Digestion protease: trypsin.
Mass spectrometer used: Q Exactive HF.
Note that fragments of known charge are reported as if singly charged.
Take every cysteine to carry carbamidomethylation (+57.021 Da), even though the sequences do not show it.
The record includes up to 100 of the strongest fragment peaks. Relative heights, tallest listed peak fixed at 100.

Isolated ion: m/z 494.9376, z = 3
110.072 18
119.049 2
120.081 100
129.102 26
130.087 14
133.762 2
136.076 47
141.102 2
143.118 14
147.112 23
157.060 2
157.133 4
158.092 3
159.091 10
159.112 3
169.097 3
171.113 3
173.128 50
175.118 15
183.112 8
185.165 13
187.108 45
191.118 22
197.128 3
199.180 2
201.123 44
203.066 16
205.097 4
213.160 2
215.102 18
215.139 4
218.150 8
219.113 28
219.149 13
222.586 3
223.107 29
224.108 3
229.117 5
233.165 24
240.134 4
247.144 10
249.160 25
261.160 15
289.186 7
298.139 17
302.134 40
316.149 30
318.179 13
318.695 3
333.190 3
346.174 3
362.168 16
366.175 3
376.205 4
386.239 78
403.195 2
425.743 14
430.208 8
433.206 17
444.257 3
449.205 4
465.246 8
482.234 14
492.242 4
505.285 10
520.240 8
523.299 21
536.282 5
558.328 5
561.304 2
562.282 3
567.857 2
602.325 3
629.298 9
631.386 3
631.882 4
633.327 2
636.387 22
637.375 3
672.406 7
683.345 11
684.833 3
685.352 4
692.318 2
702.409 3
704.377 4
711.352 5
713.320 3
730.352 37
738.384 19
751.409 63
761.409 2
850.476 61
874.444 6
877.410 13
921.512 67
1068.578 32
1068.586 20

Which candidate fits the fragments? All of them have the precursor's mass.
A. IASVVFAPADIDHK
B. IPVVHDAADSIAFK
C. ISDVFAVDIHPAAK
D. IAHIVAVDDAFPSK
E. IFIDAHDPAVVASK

Candidate C. The matched b and y ions number 2 for A, 5 for B, 18 for C, 2 for D and 3 for E.

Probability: 99%
What each peak is: 110.072 (H immonium); 120.081 (F immonium); 129.102 (y1-18); 130.087 (y1-17); 141.102 (int. PA-28); 143.118 (int. AV-28); 147.112 (y1); 169.097 (int. PA); 171.113 (int. AV); 173.128 (a2); 183.112 (b2-18); 187.108 (int. DV-28); 191.118 (int. FA-28); 201.123 (b2); 203.066 (int. SD); 215.102 (int. DV); 218.150 (y2); 219.113 (int. FA); 219.149 (int. VF-28); 229.117 (int. DI); 240.134 (int. PAA); 247.144 (int. VF); 289.186 (y3); 298.139 (b3-18); 302.134 (int. SDV); 316.149 (b3); 318.179 (int. VFA); 318.695 (y6^2+); 362.168 (int. DVF); 366.175 (int. DIH); 376.205 (y7^2+); 386.239 (y4); 425.743 (y8^2+); 433.206 (int. DVFA); 449.205 (int. SDVF); 465.246 (int. VDIH); 523.299 (y5); 562.282 (b5); 633.327 (b6); 636.387 (y6); 685.352 (y13^2+); 751.409 (y7); 850.476 (y8); 921.512 (y9); 1068.586 (y10)